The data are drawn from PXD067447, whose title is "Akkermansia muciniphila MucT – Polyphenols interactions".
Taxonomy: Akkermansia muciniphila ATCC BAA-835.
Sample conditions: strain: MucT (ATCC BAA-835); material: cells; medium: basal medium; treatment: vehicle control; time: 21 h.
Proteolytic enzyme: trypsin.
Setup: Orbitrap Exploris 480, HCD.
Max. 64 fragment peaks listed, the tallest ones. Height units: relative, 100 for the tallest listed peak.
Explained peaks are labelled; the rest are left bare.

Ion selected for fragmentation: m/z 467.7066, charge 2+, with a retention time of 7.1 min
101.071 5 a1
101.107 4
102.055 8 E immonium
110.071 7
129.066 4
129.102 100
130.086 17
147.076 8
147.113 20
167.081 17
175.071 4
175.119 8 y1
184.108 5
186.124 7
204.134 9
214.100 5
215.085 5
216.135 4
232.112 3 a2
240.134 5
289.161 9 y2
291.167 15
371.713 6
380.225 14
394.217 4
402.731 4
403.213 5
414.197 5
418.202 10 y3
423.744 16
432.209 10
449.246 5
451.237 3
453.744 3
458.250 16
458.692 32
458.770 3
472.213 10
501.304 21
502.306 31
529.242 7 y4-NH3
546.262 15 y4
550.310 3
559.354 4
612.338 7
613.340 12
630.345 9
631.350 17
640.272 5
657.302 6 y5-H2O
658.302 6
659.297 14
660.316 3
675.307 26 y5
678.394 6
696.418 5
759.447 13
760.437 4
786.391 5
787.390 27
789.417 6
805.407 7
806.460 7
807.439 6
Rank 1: QMEQENR
Probability: 0.99
Formula: C35H59N13O15S
Calculated mass: 933.3974 Da
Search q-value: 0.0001
Probably co-isolated: SSKEPISGK [z=2] - 147.11 y1; 175.07 b2; 204.13 y2; 291.17 y3; 432.21 b4; 501.30 y5; 630.35 y6